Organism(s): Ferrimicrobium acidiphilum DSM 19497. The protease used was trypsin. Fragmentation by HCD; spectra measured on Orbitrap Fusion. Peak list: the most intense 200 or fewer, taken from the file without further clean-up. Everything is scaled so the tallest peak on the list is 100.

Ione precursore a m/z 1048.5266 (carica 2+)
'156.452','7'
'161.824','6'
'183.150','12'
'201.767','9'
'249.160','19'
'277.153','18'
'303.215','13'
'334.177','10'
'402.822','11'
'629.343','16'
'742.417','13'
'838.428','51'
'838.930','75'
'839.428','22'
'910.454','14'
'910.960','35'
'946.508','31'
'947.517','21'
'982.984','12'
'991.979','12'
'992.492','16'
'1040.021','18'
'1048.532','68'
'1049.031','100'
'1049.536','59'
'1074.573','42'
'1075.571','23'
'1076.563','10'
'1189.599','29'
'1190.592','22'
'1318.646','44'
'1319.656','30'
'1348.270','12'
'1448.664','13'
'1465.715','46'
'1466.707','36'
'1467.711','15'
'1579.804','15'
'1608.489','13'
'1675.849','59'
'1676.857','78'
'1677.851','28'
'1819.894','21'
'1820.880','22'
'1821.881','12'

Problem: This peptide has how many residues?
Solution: Length: 17 residues.

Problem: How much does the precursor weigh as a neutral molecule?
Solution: The expression (m/z − 1.00728) × 2 evaluates to 2095.039 Da.

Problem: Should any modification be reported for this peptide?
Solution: No modification to report.

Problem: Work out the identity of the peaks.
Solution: 303.215 y2 +RK, 629.343 y4 +YY, 742.417 y5 +L, 946.508 y7 +GF, 1074.573 y8 +Q, 1189.599 y9 +D, 1318.646 y10 +E, 1465.715 y11 +F, 1675.849 y13 +PL, 838.428 y13²⁺, 1819.894 y15 +GS, 910.454 y15²⁺, 991.979 y16²⁺ +Y, 277.153 b2 +IY, 334.177 b3 +G, 1448.664 y11-NH3, 982.984 y16-H2O²⁺, 249.160 a2, 1040.021 p-NH3²⁺, 1048.532 p²⁺, 838.930 y13²⁺ 13C, 839.428 y13²⁺ 13C2, 947.517 y7 13C, 1049.031 p²⁺ 13C, 1049.536 p²⁺ 13C2, 1075.571 y8 13C, 1190.592 y9 13C, 1319.656 y10 13C, 1466.707 y11 13C, 1467.711 y11 13C2, 1676.857 y13 13C, 1677.851 y13 13C2

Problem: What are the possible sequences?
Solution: {"IYGSPLFEDQGFLYYRK": 0.99}